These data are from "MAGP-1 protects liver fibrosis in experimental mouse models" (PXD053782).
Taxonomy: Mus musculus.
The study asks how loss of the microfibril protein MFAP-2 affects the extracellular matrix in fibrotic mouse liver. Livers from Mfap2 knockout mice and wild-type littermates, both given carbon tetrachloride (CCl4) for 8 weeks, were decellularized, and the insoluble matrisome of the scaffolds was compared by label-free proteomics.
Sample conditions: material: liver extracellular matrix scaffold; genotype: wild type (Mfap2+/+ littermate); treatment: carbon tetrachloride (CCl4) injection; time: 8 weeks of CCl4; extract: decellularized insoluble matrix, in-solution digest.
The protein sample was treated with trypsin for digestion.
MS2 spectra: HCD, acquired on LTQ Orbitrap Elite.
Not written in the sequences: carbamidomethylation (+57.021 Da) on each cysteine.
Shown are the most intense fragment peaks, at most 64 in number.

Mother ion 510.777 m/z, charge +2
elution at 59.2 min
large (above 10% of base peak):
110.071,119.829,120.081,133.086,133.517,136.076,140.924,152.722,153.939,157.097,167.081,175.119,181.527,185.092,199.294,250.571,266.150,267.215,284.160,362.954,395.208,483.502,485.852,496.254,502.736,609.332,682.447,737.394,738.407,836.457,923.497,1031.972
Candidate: PSVQLTGYR - 99%
Modified residues: none | Elemental formula: C45H73N13O14 | Calculated mass: 1019.5400 Da | Specificity: one end was not made by the enzyme | Residues the ladder does not order: G7-Y8
Peak identities:
m/z 136.08: imm. Y
m/z 157.10: a2
m/z 167.08: b2-H2O
m/z 175.12: y1
m/z 185.09: b2
m/z 266.15: b3-H2O
m/z 284.16: b3
m/z 395.21: y3
m/z 496.25: y4
m/z 609.33: y5
m/z 737.39: y6
m/z 836.46: y7
m/z 923.50: y8